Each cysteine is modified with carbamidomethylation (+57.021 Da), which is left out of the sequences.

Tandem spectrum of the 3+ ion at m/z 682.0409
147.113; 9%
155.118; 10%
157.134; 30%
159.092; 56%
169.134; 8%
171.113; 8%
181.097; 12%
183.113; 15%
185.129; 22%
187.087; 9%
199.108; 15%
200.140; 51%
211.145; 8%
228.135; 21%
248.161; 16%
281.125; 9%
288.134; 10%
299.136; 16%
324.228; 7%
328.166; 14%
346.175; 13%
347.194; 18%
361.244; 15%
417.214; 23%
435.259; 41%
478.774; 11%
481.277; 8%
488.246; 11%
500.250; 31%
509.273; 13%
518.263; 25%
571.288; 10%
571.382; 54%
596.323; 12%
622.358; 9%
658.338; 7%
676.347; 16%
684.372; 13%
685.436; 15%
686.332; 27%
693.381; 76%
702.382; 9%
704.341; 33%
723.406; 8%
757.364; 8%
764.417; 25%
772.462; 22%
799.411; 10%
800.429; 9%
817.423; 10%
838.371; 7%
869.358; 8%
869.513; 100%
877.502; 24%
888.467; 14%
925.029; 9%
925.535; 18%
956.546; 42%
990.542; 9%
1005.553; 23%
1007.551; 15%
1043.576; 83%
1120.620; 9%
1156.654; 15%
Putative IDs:
  IAPTFATWLSSPSNPILTK, 99%
Elemental formula: C96H150N22O27
Monoisotopic mass: 2043.1041 Da
Labelled peaks: 869.513 (y8); 1043.576 (y10); 159.092 (Imm-W); 571.382 (y5); 956.546 (y9); 435.259 (y8^2+); 704.341 (internal PTFATW); 157.134 (a2); 518.263 (internal PTFAT); 417.214 (internal APTF); 772.462 (y7); 185.129 (b2); 299.136 (internal PSN); 248.161 (y2); 685.436 (y6); 1156.654 (y11); 361.244 (y3); 199.108 (internal PT); 328.166 (internal PTF-H2O); 888.467 (b8); 346.175 (internal PTF); 509.273 (internal PSNPI); 684.372 (b7-H2O); 181.097 (internal PT-H2O); 478.774 (y9^2+); 288.134 (internal TW); 622.358 (internal PSNPIL); 147.113 (y1); 281.125 (internal PSN-H2O); 702.382 (b7); 211.145 (internal PI); 171.113 (internal PT-CO); 324.228 (internal PIL)

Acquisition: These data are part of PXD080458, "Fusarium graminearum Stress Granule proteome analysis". Sample species: Fusarium graminearum. Conditions of this sample: extract: stress granule-enriched fraction. Enzymatic digestion was performed using trypsin. Note that the instrument was Q Exactive.